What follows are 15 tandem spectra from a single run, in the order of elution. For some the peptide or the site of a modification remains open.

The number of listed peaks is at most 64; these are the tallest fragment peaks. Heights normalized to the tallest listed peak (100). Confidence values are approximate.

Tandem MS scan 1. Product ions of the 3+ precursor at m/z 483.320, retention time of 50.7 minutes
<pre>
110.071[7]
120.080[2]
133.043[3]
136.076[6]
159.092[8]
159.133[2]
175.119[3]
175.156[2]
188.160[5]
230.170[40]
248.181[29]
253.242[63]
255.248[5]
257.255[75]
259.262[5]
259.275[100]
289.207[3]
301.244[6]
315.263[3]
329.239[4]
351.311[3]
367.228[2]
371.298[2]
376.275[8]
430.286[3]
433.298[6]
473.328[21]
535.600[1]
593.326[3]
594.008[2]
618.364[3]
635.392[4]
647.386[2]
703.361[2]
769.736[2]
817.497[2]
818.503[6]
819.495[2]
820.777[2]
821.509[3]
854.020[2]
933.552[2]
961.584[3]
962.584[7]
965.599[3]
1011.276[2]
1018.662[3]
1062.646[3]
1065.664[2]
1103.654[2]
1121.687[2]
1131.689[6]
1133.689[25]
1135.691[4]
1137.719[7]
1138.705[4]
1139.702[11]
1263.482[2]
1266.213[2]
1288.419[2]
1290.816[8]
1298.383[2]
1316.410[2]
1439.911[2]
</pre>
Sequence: [+229.1629]-VTSTK[+229.1629]PK[+229.1629] [medium, 75%]
Annotated peaks: 230.170: tag ion, 473.328: y2, 376.275: y1, 301.244: a1, 329.239: b1, 618.364: b4, 430.286: b2, 1018.662: y5

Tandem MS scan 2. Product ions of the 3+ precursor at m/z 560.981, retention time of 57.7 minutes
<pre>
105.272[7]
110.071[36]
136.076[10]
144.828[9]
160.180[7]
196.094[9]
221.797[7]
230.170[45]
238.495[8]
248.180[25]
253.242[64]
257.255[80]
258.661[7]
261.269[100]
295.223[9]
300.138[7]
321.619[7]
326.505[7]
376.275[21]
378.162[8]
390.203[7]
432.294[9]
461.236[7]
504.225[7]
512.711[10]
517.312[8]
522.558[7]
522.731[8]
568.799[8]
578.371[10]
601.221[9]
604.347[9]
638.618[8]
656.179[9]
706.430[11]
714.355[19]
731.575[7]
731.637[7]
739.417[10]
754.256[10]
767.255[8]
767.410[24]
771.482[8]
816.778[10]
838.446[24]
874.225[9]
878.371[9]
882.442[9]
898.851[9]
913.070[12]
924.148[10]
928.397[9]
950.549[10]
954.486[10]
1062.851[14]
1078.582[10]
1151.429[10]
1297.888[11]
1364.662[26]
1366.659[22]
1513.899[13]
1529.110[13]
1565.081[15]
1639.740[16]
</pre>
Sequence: [+229.1629]-ISSSYAHQTTK[+229.1629] [fairly high, 85%]
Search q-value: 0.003; From protein: MACPF domain-containing protein (MGAL_10B029185, A0A8B6FM88); Order not fixed by the main ion series: I1-S3
Annotated peaks: 230.170: tag ion, 110.071: imm H, 838.446: b6, 767.410: b5, 376.275: y1, 706.430: y4, 136.076: imm Y, 739.417: a5, 578.371: y3, 604.347: b4, 517.312: b3

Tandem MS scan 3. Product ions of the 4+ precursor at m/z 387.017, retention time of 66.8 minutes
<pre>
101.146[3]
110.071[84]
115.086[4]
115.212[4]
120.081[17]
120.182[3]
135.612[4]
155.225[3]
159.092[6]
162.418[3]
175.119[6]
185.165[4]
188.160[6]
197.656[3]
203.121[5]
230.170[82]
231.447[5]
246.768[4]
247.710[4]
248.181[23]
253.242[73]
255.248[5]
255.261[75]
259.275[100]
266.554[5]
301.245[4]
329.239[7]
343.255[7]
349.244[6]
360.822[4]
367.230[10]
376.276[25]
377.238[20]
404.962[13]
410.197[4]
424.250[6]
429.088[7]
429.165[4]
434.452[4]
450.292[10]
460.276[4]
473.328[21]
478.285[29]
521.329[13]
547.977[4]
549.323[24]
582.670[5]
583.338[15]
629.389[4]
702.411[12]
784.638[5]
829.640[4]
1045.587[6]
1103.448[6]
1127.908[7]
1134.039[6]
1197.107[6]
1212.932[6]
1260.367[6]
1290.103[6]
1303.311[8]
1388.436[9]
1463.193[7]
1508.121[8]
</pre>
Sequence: no confident match

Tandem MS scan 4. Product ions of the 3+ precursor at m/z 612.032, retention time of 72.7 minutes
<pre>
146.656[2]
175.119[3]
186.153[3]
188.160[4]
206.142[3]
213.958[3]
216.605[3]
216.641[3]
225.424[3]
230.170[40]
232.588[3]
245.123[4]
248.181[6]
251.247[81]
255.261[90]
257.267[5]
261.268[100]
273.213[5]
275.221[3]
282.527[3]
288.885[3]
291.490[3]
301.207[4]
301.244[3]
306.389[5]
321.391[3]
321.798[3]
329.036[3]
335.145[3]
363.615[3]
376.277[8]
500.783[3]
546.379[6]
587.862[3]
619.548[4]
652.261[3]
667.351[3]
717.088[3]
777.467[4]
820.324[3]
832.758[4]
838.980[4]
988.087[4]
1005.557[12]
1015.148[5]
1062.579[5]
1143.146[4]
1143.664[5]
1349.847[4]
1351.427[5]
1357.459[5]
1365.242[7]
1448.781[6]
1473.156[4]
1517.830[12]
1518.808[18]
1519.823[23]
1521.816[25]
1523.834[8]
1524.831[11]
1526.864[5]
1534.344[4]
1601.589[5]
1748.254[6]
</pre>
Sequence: [+229.1629]-AGGK[+229.1629]GPMGSSGIK[+229.1629] [fairly high, 85%]
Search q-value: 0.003; From protein: Coiled-coil domain-containing protein 72 homolog (MGAL_10B056366, A0A8B6HC17); Order not fixed by the main ion series: G2-K4, P6-M7, G8-S10, G11-I12
Annotated peaks: 230.170: tag ion, 1005.557: y8, 376.277: y1, 546.379: y3, 1062.579: y9, 273.213: a1, 777.467: y6, 301.207: b1

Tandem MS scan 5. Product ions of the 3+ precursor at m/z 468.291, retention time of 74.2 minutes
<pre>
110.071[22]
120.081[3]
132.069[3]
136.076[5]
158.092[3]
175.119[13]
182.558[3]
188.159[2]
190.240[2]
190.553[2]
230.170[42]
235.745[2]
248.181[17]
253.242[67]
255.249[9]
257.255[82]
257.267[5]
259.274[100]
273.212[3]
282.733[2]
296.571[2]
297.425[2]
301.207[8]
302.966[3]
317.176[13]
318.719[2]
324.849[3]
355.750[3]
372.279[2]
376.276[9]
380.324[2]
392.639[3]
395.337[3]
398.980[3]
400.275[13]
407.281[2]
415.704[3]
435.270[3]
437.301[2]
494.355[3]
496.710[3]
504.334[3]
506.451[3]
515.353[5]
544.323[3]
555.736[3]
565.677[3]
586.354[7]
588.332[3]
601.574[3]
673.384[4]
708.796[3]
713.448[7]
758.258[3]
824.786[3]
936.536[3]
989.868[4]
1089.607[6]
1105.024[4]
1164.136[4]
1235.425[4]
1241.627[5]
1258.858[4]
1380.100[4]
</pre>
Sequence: [+229.1629]-AVWSPTK[+229.1629]R [medium, 65%]
Annotated peaks: 230.170: tag ion, 175.119: y1, 400.275: b2, 301.207: b1, 586.354: b3, 713.448: y4-NH3, 515.353: y2-NH3, 673.384: b4, 273.212: a1, 158.092: y1-NH3, 372.279: a2

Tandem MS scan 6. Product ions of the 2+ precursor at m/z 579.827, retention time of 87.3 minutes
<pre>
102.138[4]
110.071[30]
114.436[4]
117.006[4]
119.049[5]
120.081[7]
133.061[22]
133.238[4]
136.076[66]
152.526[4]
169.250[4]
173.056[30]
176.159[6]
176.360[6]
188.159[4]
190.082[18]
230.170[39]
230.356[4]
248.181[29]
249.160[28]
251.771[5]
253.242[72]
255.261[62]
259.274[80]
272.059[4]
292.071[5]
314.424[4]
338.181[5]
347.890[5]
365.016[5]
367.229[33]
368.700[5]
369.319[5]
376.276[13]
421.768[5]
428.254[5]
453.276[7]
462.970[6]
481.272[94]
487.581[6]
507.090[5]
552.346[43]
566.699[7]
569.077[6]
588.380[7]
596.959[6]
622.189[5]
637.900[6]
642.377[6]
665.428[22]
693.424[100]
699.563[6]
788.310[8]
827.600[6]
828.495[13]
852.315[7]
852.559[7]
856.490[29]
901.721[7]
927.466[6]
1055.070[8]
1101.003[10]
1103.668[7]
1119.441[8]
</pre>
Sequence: [+229.1629]-HNVIYIGN [medium, 70%]
Annotated peaks: 693.424: b4, 481.272: b2, 136.076: imm Y, 552.346: a3, 230.170: tag ion, 367.229: b1, 173.056: y2-NH3, 110.071: imm H, 856.490: b5, 665.428: a4, 133.061: y1, 190.082: y2, 828.495: a5, 453.276: a2

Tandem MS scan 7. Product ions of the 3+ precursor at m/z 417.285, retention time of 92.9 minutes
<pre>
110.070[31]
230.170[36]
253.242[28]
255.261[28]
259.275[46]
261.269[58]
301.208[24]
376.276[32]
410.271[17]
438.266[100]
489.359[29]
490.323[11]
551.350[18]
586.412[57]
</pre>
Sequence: [+229.1629]-AHILPLK[+229.1629] [fairly high, 90%]
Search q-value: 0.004; From protein: TLDc domain-containing protein (MGAL_10B008605, A0A8B6CYY9); Order not fixed by the main ion series: none
Annotated peaks: 438.266: b2, 586.412: y3, 230.170: tag ion, 376.276: y1, 110.070: imm H, 489.359: y2, 301.208: b1, 551.350: b3, 410.271: a2

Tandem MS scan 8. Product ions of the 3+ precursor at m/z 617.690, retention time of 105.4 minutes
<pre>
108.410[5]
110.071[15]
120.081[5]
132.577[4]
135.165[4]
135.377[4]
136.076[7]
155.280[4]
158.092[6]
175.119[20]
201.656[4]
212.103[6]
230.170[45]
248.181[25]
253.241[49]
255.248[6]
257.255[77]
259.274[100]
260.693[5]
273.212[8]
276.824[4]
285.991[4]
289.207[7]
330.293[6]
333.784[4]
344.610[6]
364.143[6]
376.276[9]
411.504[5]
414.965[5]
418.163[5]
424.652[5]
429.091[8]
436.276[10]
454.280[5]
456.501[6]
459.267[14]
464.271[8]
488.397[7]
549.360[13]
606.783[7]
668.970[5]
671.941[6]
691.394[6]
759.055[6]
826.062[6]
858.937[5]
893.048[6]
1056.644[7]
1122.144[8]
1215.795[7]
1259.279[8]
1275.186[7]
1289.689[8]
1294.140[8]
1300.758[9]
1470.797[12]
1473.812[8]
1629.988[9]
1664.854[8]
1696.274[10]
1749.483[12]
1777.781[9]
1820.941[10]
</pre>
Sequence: none found

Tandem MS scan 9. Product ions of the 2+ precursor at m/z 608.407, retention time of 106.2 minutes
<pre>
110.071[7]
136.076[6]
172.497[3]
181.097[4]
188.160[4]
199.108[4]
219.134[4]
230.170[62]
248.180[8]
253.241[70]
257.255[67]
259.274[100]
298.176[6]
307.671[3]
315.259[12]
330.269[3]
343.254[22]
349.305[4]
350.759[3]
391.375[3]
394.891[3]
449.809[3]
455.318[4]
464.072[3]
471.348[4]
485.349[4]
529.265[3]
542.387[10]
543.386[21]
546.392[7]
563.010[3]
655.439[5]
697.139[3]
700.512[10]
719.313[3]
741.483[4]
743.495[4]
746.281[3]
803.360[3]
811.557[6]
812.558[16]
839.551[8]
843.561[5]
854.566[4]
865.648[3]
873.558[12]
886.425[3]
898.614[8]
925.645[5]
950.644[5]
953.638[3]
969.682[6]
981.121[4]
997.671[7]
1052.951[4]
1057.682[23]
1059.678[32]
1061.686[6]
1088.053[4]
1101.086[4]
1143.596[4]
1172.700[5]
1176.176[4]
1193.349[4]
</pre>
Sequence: no reliable match

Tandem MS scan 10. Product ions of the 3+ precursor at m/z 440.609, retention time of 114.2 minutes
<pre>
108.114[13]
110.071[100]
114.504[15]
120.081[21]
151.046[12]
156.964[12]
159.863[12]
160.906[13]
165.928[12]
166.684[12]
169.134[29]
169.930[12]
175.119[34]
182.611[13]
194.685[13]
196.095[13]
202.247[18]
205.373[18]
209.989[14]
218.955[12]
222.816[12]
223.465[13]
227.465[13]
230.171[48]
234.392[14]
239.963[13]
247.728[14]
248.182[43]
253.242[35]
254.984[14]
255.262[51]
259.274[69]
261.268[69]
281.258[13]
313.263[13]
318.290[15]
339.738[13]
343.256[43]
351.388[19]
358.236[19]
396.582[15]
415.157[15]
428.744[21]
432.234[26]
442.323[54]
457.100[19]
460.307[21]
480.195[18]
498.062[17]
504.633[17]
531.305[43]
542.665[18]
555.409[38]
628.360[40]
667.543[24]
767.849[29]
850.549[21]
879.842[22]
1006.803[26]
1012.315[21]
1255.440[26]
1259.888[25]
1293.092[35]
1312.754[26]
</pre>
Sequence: [+229.1629]-IVIHPVWAR [fairly high, 95%]
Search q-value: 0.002; Order not fixed by the main ion series: W7-A8
Annotated peaks: 110.071: imm H, 442.323: b2, 230.171: tag ion, 343.256: b1, 531.305: y4, 628.360: y5, 555.409: b3, 175.119: y1, 432.234: y3

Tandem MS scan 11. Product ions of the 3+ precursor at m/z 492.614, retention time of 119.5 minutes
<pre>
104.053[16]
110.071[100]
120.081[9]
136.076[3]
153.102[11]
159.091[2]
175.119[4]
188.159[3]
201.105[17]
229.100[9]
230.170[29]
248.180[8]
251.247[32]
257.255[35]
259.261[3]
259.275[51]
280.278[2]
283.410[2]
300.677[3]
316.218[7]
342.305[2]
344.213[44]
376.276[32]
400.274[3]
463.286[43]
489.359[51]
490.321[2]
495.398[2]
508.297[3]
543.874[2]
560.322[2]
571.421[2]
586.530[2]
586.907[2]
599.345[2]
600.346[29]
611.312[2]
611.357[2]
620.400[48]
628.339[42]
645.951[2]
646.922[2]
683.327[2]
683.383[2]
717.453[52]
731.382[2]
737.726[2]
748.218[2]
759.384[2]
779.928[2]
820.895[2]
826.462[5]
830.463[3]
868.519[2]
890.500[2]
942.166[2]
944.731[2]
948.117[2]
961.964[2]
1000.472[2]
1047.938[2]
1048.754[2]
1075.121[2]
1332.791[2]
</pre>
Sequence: [+229.1629]-NFHMPMLK[+229.1629] [fairly high, 85%]
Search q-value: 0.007; From protein: Protein DEK (MGAL_10B037649, A0A8B6DCF7); Order not fixed by the main ion series: F2-H3
Annotated peaks: 110.071: imm H, 717.453: y4, 489.359: y2, 620.400: y3, 344.213: b1, 463.286: a2, 628.339: b3, 376.276: y1, 600.346: a3, 230.170: tag ion, 201.105: int MP-CO, 104.053: imm M, 120.081: imm F, 229.100: int MP, 316.218: a1, 611.312: b3-NH3, 731.382: a4, 759.384: b4

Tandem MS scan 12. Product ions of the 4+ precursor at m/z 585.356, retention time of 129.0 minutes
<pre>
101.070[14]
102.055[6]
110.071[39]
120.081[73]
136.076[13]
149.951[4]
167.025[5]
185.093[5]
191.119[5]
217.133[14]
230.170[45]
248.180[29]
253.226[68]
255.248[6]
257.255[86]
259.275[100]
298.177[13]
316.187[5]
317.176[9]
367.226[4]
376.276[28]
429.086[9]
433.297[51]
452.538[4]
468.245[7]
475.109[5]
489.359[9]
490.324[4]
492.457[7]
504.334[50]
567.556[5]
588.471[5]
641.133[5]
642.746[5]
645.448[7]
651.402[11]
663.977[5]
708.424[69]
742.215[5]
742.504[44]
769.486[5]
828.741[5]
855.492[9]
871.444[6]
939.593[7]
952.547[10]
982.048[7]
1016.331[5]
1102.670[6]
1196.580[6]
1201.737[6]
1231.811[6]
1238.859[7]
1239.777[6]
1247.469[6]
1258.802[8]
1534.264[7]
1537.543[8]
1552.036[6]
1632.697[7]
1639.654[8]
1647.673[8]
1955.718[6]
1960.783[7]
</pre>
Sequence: [+229.1629]-K[+229.1629]RPSLAFQPFGFAGK[+229.1629] [high, 98%]
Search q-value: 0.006; From protein: Cytochrome P450, family 20, subfamily A (MGAL_10B066262, A0A8B6EUB2); Order not fixed by the main ion series: K1-F7
Annotated peaks: 120.081: imm F, 708.424: y5, 433.297: y2, 504.334: y3, 230.170: tag ion, 376.276: y1, 101.070: imm Q, 298.177: int PSL, 651.402: y4, 952.547: y7, 855.492: y6, 1258.802: b7

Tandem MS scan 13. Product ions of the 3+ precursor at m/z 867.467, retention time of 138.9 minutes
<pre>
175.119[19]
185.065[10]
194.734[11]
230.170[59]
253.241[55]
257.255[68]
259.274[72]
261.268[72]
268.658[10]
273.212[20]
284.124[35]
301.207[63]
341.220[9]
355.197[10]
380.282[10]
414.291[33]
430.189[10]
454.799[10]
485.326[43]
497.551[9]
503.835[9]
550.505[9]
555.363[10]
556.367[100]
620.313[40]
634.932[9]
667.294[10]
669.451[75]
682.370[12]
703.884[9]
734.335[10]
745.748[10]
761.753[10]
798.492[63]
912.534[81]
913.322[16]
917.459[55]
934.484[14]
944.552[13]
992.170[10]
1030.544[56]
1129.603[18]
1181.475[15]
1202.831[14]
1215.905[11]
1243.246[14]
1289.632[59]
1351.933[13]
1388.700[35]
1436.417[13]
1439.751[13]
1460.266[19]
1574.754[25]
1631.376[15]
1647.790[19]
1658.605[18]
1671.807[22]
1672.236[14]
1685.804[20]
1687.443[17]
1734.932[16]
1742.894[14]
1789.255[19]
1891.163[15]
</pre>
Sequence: no peptide assigned

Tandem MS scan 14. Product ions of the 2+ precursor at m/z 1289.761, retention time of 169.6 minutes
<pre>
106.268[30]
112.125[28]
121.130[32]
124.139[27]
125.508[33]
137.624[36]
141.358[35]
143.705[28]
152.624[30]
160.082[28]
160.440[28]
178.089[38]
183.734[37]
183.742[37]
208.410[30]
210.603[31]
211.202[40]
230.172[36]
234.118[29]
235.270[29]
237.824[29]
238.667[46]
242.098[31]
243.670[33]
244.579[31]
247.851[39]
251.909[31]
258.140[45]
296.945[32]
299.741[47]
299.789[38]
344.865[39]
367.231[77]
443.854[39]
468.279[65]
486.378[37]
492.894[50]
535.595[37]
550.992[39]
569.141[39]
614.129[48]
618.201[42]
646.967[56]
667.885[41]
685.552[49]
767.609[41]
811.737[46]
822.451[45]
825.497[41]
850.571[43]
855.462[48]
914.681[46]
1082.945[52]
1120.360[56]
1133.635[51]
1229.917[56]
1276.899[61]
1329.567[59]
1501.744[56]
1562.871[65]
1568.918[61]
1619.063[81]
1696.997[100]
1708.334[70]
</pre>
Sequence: [+229.1629]-HTLTVTGAILTVTISPATANVIR [low, 60%]
Annotated peaks: 1696.997: y17, 367.231: b1, 468.279: b2, 1568.918: y15, 230.172: tag ion

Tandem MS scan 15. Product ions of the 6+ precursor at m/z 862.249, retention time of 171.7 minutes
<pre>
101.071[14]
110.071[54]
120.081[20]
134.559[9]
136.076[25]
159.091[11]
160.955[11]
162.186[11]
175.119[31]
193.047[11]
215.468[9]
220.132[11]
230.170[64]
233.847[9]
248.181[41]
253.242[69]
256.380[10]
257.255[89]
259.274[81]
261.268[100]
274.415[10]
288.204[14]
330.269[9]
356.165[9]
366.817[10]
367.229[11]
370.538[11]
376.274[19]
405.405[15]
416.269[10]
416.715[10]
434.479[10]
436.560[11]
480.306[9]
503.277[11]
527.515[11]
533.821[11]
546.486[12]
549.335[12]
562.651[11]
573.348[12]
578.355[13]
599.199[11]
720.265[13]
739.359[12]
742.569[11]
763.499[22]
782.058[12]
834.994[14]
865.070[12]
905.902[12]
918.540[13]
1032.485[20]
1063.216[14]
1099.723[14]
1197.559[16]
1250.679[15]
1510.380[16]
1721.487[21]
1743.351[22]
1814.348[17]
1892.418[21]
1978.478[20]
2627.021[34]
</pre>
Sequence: no confident match

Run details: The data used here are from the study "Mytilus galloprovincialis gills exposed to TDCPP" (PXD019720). Source organism: Mytilus galloprovincialis. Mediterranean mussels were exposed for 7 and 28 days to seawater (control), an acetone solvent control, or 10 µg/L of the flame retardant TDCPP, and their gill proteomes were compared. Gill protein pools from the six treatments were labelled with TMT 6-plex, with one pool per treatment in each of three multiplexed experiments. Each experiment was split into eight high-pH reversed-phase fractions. Experimental condition: run type: fraction series; material: gills; mixed conditions: control, solvent control (acetone) and TDCPP 10 µg/L at 7 and 28 days; extract: high pH reversed-phase peptide fraction; fraction: fraction 8. Peptides were generated by digestion with trypsin. MS/MS acquired on LTQ Orbitrap Elite.